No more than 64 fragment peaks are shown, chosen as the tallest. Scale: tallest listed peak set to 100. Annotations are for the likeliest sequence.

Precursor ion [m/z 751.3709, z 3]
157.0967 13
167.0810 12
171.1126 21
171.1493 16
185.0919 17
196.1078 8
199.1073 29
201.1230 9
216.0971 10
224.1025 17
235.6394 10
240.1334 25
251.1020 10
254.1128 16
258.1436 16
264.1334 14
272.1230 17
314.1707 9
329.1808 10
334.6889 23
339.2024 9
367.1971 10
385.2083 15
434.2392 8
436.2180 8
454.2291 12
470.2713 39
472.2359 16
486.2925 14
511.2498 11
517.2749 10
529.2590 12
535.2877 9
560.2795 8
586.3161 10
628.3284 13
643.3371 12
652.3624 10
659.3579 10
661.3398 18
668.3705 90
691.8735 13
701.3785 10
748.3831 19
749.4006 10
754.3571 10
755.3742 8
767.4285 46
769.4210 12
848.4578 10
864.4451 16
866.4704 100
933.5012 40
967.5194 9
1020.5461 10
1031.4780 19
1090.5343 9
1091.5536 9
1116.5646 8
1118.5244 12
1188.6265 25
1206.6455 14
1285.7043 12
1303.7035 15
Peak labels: 157.0967 [int. VG], 171.1126 [int. AV], 199.1073 [int. TP], 201.1230 [int. SL], 235.6394 [y4 2+], 240.1334 [b3-H2O], 254.1128 [int. AEA-H2O], 258.1436 [b3], 272.1230 [int. AEA], 314.1707 [int. LAE], 329.1808 [b4], 334.6889 [y6 2+], 385.2083 [y7 2+], 434.2392 [int. PPPAA], 470.2713 [y4], 511.2498 [b6-H2O], 529.2590 [b6], 535.2877 [int. PPPAAT], 628.3284 [b7], 668.3705 [y6], 691.8735 [y14-H2O 2+], 769.4210 [y7], 848.4578 [y8-H2O], 866.4704 [y8], 967.5194 [y9], 1020.5461 [y10-H2O], 1116.5646 [b13-H3PO4], 1188.6265 [y12-H2O], 1206.6455 [y12], 1303.7035 [y13]
ID: GSLAEAVGS[Phospho]PPPAATPTPTPPTR (confidence 65%) / GSLAEAVGSPPPAAT[Phospho]PTPTPPTR (confidence 30%)
Observed mass: 2251.091 Da

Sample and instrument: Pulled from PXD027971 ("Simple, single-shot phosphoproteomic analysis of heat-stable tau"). Species in the dataset: Macaca mulatta and Rattus norvegicus. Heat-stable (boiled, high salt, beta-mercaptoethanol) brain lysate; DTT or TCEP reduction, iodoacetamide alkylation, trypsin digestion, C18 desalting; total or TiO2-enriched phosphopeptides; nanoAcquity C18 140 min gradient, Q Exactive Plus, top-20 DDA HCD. The peptides come from proteins digested with trypsin.